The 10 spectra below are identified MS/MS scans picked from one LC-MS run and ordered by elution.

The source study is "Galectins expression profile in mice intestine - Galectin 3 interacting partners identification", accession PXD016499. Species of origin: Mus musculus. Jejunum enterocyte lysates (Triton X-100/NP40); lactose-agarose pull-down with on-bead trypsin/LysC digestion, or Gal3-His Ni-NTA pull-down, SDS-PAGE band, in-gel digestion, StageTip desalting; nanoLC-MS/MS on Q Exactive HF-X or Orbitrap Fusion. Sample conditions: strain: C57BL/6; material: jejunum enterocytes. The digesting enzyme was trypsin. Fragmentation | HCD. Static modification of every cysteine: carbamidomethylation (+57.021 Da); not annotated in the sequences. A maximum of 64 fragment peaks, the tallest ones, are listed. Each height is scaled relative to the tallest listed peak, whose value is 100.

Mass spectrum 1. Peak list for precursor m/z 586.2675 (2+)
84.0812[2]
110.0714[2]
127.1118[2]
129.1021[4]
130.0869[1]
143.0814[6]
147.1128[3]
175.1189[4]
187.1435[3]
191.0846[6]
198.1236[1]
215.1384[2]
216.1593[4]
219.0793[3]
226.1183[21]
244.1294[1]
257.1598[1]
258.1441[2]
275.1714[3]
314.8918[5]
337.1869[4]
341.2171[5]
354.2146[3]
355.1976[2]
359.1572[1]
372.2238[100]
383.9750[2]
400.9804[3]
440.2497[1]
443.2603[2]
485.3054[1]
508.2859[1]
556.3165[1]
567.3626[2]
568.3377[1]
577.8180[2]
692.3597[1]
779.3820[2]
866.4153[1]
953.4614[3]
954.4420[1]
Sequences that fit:
#1 SMSSSSSASAAAK [90%]
Theoretical neutral mass: 1170.5187 Da | Order not shown by the fragments: S1-M2, S6-A12
Identified fragments: 191.0846 a2, 129.1021 y1-H2O, 147.1128 y1, 953.4614 y11, 219.0793 b2, 84.0812 Imm-K-NH3, 779.3820 y9, 130.0869 y1-NH3, 866.4153 y10, 692.3597 y8

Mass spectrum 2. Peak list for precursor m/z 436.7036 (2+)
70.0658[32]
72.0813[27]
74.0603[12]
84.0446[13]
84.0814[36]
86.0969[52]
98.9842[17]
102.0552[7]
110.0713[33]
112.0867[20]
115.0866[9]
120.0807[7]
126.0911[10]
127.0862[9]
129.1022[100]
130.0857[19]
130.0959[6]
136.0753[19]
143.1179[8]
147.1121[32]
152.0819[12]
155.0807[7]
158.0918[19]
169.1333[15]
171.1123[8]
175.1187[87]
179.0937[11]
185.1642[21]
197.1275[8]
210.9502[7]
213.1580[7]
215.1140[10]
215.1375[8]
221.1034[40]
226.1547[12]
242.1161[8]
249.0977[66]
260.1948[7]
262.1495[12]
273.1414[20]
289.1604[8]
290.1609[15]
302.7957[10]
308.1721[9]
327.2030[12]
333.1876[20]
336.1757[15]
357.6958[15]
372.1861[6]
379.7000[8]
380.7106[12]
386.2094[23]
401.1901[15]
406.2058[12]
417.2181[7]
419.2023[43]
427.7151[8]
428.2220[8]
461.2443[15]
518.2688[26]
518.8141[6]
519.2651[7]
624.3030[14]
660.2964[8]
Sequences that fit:
#1 [Gln->pyro-Glu]-QHYQASR [99%]
Theoretical neutral mass: 871.3937 Da | Order not shown by the fragments: Q1-H2
Identified fragments: 175.1187 y1, 249.0977 b2, 221.1034 a2, 110.0713 Imm-H, 112.0867 Imm-R-NH3, 333.1876 y3, 136.0753 Imm-Y, 158.0918 y1-NH3, 461.2443 y4, 624.3030 y5, 84.0446 a1, 262.1495 y2, 372.1861 y6-H2O²⁺

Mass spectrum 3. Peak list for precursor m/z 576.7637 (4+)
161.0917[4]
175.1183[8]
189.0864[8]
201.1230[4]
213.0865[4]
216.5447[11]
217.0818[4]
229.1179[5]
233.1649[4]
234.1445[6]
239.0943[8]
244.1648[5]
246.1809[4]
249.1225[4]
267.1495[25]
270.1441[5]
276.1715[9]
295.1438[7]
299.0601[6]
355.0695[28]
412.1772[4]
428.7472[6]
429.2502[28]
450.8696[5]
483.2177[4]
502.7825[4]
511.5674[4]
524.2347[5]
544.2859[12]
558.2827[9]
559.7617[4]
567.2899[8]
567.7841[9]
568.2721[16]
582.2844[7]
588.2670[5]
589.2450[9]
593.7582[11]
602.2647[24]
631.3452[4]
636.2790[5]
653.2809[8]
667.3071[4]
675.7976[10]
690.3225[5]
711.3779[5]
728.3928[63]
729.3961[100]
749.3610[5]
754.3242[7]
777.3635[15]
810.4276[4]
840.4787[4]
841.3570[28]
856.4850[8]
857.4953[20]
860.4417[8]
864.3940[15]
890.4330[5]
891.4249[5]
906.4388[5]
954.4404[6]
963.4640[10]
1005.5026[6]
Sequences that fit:
#1 KSEEDGKEYHFISTEEM[Oxidation]TK [90%]
Theoretical neutral mass: 2303.0264 Da | Order not shown by the fragments: K1-D5, G6-H10, E16-K19
Identified fragments: 841.3570 y7, 602.2647 b10²⁺, 777.3635 y7-CH4SO, 675.7976 b11²⁺, 589.2450 b5, 653.2809 y5, 754.3242 y6, 954.4404 y8, 524.2347 y4, 450.8696 b11³⁺, 690.3225 y6-CH4SO, 412.1772 y7-H2O²⁺

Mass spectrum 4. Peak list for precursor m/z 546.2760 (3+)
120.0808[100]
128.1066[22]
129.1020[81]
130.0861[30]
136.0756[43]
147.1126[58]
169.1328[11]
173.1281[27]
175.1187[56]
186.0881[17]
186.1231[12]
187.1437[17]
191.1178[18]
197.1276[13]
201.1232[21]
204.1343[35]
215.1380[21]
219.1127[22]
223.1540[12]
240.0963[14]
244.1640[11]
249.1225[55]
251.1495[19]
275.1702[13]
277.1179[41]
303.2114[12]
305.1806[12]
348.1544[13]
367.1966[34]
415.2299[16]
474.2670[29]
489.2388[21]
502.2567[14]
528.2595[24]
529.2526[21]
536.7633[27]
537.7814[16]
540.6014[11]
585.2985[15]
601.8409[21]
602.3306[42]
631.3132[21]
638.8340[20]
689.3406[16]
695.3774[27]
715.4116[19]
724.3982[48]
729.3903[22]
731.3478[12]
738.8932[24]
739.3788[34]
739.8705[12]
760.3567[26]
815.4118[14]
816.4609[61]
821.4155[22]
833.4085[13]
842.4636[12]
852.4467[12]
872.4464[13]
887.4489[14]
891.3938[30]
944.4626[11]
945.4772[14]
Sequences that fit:
#1 CSLFRPVDETEKR [90%]
Theoretical neutral mass: 1635.8039 Da | Order not shown by the fragments: F4-E11
Identified fragments: 120.0808 Imm-F, 175.1187 y1, 695.3774 y11²⁺, 738.8932 y12²⁺, 638.8340 y10²⁺, 415.2299 y3-NH3, 303.2114 y2, 540.6014 p-NH3³⁺
Further peaks fit a co-eluting peptide: FETLQAQAGK, charge 2, m/z 546.79; its peaks: 147.1126 y1, 204.1343 y2, 275.1702 y3, 277.1179 b2, 474.2670 y5, 715.4116 y7, 816.4609 y8

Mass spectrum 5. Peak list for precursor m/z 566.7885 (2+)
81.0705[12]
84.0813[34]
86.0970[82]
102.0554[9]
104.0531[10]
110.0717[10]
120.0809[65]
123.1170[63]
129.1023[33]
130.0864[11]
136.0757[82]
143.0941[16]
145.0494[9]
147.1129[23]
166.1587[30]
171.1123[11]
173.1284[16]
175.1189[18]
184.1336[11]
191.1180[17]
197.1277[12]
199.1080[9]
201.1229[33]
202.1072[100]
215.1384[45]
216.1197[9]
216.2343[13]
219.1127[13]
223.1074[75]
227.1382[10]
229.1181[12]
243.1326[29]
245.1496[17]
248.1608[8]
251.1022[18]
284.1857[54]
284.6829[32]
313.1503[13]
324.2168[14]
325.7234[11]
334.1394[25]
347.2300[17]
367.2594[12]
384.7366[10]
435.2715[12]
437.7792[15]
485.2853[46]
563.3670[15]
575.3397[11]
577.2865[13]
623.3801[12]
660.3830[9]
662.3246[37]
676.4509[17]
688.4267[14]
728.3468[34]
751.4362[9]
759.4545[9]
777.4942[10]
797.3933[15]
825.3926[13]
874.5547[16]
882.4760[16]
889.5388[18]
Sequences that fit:
#1 SYMQYLSLK [99%]
Theoretical neutral mass: 1131.5634 Da | Order not shown by the fragments: S1-Y2, Y5-L6, S7-L8
Identified fragments: 86.0970 Imm-L/I, 136.0757 Imm-Y, 223.1074 a2, 84.0813 Imm-K-NH3, 129.1023 y1-H2O, 147.1129 y1, 251.1022 b2, 347.2300 y3, 882.4760 y7, 623.3801 y5, 130.0864 y1-NH3, 104.0531 Imm-M, 751.4362 y6

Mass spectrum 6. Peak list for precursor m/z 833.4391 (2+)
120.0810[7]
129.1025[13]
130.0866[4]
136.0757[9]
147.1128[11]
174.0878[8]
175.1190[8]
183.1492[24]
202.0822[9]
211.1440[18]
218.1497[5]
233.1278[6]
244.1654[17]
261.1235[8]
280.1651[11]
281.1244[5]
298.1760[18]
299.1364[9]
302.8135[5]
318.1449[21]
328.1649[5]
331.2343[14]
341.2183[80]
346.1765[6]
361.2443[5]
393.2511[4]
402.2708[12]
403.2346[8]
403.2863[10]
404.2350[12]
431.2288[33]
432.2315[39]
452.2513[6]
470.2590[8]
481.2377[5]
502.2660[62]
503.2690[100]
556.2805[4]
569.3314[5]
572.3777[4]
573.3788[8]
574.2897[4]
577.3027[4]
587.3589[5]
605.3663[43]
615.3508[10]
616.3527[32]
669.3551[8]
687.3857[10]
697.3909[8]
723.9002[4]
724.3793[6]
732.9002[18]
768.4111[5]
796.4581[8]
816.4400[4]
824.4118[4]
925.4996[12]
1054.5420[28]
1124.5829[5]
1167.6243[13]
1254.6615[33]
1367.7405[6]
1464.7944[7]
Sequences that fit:
#1 NSPLSIEEVQVEPPK [99%]
Theoretical neutral mass: 1664.8621 Da | Order not shown by the fragments: N1-S2
Identified fragments: 341.2183 y3, 1254.6615 y11, 1054.5420 y9, 732.9002 y13²⁺, 298.1760 int SPL, 244.1654 y2, 1167.6243 y10, 129.1025 y1-H2O, 925.4996 y8, 147.1128 y1, 280.1651 int SPL-H2O, 299.1364 b3, 202.0822 b2, 174.0878 a2, 796.4581 y7, 470.2590 y4, 697.3909 y6, 1464.7944 y13, 452.2513 y4-H2O, 1367.7405 y12, 481.2377 b5-H2O, 281.1244 b3-H2O, 569.3314 y5, 723.9002 y13-H2O²⁺, 130.0866 y1-NH3

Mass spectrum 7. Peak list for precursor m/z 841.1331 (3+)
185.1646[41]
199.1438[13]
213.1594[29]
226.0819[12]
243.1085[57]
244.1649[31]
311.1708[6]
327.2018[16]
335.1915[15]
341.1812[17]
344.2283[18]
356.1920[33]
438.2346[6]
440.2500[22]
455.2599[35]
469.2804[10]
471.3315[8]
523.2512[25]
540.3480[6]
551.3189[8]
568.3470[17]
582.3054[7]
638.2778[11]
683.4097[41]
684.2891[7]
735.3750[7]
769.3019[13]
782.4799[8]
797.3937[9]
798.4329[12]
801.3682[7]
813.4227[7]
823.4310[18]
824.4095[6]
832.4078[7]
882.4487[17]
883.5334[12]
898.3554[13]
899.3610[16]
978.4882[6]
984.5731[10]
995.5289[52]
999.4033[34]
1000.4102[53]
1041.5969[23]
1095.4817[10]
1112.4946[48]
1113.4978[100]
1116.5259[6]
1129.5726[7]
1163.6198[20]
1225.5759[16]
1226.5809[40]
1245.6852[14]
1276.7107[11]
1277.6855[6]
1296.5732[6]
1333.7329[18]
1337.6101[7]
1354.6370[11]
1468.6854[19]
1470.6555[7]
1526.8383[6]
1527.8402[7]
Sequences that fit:
#1 VVLNDGHFIPALGFGTTVPDKVPK [99%]
Theoretical neutral mass: 2520.3740 Da | Order not shown by the fragments: L3-H7, P10-A11, P19-D20, K21-V22, P23-K24
Identified fragments: 995.5289 b9, 683.4097 y6, 244.1649 y2, 1041.5969 y10, 440.2500 int VPDK, 1163.6198 b11, 1333.7329 b13, 568.3470 y5-H2O, 341.1812 int PDK, 882.4487 b8, 327.2018 int VLN, 1245.6852 y12, 199.1438 b2, 883.5334 y8, 1276.7107 b12, 984.5731 y9, 782.4799 y7, 471.3315 y4, 735.3750 b7, 582.3054 b11²⁺, 1527.8402 y15+i, 978.4882 b9-NH3, 1526.8383 y15

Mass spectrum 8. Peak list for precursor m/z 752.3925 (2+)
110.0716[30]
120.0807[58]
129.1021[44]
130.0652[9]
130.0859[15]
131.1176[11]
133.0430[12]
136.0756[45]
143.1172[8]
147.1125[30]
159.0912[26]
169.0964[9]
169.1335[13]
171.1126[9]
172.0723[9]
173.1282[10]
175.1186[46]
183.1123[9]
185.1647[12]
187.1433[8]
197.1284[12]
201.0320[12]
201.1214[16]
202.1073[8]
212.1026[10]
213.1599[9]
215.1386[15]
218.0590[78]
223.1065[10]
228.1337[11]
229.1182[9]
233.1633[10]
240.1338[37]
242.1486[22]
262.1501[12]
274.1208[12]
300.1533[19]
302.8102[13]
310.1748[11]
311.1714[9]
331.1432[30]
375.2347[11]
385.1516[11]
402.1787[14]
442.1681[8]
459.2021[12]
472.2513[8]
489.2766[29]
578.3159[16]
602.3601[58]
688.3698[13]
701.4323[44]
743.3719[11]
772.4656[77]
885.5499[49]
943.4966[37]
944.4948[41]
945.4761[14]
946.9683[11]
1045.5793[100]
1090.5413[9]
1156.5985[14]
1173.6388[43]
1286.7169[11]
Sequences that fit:
#1 GCLQCLAVLNLSR [99%]
Theoretical neutral mass: 1502.7698 Da | Order not shown by the fragments: G1-C2
Identified fragments: 1045.5793 y9, 218.0590 b2, 772.4656 y7, 602.3601 y5, 885.5499 y8, 175.1186 y1, 701.4323 y6, 1173.6388 y10, 331.1432 b3, 489.2766 y4, 242.1486 int LQ, 201.1214 int LS, 578.3159 y10-H2O²⁺, 402.1787 int CLQ, 133.0430 Imm-C(cam), 274.1208 int CL, 185.1647 int VL-CO, 262.1501 y2, 459.2021 b4, 1286.7169 y11, 228.1337 int LN, 375.2347 y3, 173.1282 int LS-CO, 171.1126 int AV, 183.1123 int LS-H2O, 213.1599 int VL, 472.2513 y4-NH3, 143.1172 int AV-CO

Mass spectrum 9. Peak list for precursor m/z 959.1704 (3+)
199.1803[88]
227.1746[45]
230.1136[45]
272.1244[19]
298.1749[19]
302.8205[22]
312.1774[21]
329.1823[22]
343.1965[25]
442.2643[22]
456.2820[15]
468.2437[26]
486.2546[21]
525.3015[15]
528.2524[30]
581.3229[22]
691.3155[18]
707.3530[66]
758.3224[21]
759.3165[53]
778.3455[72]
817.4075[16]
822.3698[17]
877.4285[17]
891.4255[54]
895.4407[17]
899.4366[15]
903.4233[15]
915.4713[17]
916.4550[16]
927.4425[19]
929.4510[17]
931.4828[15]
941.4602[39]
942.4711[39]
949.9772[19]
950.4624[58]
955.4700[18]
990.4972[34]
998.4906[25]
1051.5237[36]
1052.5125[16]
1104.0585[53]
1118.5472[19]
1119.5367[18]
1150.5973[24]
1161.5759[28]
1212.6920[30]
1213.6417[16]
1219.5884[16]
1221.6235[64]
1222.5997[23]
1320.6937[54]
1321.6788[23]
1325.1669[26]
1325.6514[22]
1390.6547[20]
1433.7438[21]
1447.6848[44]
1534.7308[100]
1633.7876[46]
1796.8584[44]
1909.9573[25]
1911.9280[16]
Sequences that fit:
#1 LITGAVNPTVLYVSGGNTQVISYSEHR [99%]
Theoretical neutral mass: 2874.4876 Da | Order not shown by the fragments: T3-A5, V6-N7, P8-V10, G16-N17, S24-E25, H26-R27
Identified fragments: 1534.7308 y14, 199.1803 a2, 778.3455 y6, 891.4255 y7, 1104.0585 y20²⁺, 1633.7876 y15, 227.1746 b2, 230.1136 int TQ, 1447.6848 y13, 1796.8584 y16, 990.4972 y8, 528.2524 y4, 1325.1669 y25²⁺, 1909.9573 y17, 343.1965 int ITGA, 329.1823 int TQV, 442.2643 int TQVI, 312.1774 y2, 1390.6547 y12, 1118.5472 y9, 298.1749 int PTV, 691.3155 y5, 955.4700 y17²⁺, 1219.5884 y10, 817.4075 y15²⁺, 456.2820 b5

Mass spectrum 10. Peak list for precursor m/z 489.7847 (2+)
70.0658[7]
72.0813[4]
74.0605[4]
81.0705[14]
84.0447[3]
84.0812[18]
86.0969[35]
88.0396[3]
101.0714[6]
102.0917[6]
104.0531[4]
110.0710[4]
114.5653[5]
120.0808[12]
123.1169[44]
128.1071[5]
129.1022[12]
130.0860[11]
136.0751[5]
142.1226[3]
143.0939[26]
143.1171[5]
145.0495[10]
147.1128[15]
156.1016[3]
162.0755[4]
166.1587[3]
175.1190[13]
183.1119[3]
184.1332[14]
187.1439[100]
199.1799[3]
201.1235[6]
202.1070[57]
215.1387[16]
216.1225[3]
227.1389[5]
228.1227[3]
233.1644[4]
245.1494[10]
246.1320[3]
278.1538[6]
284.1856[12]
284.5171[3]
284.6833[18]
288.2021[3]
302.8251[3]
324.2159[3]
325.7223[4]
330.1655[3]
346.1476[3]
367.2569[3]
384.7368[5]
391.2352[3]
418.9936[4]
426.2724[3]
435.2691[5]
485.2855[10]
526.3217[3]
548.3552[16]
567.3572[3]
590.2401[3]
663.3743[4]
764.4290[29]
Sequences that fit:
#1 TITDLFLR [99%]
Theoretical neutral mass: 977.5546 Da | Order not shown by the fragments: T1-I2
Identified fragments: 187.1439 a2, 86.0969 Imm-L/I, 764.4290 y6, 548.3552 y4, 215.1387 b2, 175.1190 y1, 120.0808 Imm-F, 435.2691 y3, 663.3743 y5, 74.0605 a1, 88.0396 Imm-D, 330.1655 int ITD, 288.2021 y2